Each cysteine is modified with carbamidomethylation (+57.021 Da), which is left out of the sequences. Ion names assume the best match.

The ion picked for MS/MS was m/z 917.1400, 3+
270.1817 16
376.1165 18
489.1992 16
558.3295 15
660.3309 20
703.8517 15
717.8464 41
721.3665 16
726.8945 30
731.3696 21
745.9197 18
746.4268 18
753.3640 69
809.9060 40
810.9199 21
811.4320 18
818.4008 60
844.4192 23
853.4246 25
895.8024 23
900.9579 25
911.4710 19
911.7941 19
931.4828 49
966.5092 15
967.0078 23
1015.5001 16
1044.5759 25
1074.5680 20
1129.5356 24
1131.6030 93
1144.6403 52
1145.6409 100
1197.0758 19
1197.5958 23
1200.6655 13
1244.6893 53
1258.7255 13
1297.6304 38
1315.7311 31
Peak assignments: y5 at 660.3309; y6 +A at 731.3696; y7 +S at 818.4008; y8 +L at 931.4828; y9 +L at 1044.5759; y10 +S at 1131.6030; y11 +I at 1244.6893; y12 +A at 1315.7311; y13++ +H at 726.8945; y19++ at 1074.5680; b3 +[Acetyl]-M[Oxidation]EG at 376.1165; b4 +L at 489.1992; b8 at 1015.5001; b9 +N at 1129.5356; b11 +PA at 1297.6304; b12++ +H at 717.8464; b13++ +A at 753.3640; b14++ +I at 809.9060; b15++ +S at 853.4246; b17++ +LL at 966.5092; b15-H2O++ at 844.4192; b16-H2O++ at 900.9579; parent-CH4SO+++ at 895.8024; parent-NH3+++ at 911.4710; b17++ isotope at 967.0078
Best hit: [Acetyl]-M[Oxidation]EGLLHYINPAHAISLLSALNEER
Confidence: 99%
PTMs: acetylation on the N-terminus and oxidation on M1 | Theoretical neutral mass: 2748.3905 Da | Precursor error: +2.8 ppm | Explained intensity: 69% | From protein: Zinc finger and BTB domain-containing protein 21 (ZBTB21, Q9ULJ3) | Position in protein: 1-24 | Taxon: Homo sapiens | Residues whose order the peaks leave open: M1-G3, H6-I8, P10-A11, L20-R24

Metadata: The sample material stems from Homo sapiens. The sample: strain: U2OS; treatment: hydroxyurea; time: 24 h; extract: His10-SUMO-2 conjugate purification (denaturing). The digestion used trypsin. Fragmentation mode: HCD.